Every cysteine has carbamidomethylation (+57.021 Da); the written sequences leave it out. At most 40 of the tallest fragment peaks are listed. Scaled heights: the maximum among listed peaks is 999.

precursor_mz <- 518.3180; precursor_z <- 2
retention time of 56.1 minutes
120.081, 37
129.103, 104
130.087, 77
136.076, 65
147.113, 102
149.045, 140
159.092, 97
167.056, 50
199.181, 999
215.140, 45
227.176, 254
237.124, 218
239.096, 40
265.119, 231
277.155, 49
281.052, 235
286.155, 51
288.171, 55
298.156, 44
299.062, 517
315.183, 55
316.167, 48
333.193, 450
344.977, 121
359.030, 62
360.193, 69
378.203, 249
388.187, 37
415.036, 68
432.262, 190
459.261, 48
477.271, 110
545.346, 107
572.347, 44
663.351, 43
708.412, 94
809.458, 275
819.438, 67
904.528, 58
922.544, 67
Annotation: 129.103 [y(1)-18], 130.087 [y(1)-17], 136.076 [imm Y], 147.113 [y(1)], 159.092 [imm W], 199.181 [a(2)], 215.140 [LT internal], 227.176 [b(2)], 237.124 [TY-28 internal], 265.119 [TY internal], 277.155 [YI internal], 286.155 [VW internal], 315.183 [y(2)-18], 316.167 [y(2)-17], 333.193 [y(2)], 360.193 [LTY-18 internal], 378.203 [LTY internal], 432.262 [y(3)], 477.271 [TYIV internal], 545.346 [y(4)], 708.412 [y(5)], 809.458 [y(6)], 904.528 [y(7)-18], 922.544 [y(7)]
Putative IDs:
#1 ILTYIVWK	0.99
PTMs: none
Calculated monoisotopic mass: 1034.6165 Da
Share of listed intensity explained: 72%
Backbone bonds with an ion: 7 of 7
From protein: L-lactate dehydrogenase C chain (LDHC, P07864)
Location: 142-149
Species: Homo sapiens
Measured neutral mass: 1034.621 Da

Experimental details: Material from Homo sapiens was analysed. The data were collected using HCD fragmentation.